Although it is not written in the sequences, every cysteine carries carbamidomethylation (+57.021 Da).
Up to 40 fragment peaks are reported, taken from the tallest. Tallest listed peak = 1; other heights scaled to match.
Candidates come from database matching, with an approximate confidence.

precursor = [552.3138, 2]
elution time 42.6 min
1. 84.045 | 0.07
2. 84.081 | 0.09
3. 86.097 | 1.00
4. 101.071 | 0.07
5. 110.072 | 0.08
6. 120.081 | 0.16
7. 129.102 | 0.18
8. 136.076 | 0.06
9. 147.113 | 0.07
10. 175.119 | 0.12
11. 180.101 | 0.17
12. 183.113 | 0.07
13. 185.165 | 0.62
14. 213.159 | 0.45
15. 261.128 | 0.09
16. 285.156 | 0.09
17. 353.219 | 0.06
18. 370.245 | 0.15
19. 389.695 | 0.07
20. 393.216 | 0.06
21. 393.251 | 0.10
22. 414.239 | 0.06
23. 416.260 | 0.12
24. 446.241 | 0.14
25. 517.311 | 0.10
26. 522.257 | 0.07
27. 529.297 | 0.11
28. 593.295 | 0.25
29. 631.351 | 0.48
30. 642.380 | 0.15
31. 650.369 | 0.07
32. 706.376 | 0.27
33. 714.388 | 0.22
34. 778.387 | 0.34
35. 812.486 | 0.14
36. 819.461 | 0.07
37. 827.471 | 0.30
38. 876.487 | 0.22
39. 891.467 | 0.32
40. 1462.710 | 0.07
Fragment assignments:
ion	m/z
imm. L/I	86.10
y1	175.12
a2	185.17
b2	213.16
int IM[Oxidation]	261.13
y7^2	389.70
y8-CH4SO^2	414.24
y4	416.26
y8^2	446.24
y5	517.31
y6	631.35
y7-CH4SO	714.39
y7	778.39
y8-CH4SO	827.47
y8	891.47
Candidates, best first:
1) LVIM[Oxidation]NTGAIR: 99%
Modified residues: oxidation on M4 | Elemental formula: C47H86N14O14S | Calculated monoisotopic mass: 1102.6169 Da | Protein: Calcineurin-like phosphoesterase domain-containing protein (SMACR_01344, A0A8S8ZXE6) | Protein positions: 413-422 | Species: Sordaria macrospora | Observed mass: 1102.613 Da
Looks chimeric with: AGVGLLAEM[Oxidation]VK/2 at m/z 552.31, with y1 147.11, b4 285.16, y3 393.22, y4 522.26, y5 593.30, y6 706.38, y7 819.46, y8 876.49

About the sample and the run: The sample was sourced from Sordaria macrospora. Sample conditions: strain: R19027 (wild type); genotype: wild type; genome: PRJNA391581; material: mycelium; time: 7 days; medium: BMM liquid medium; method: trypsin digestion, pH 8. The protein sample was treated with trypsin for digestion.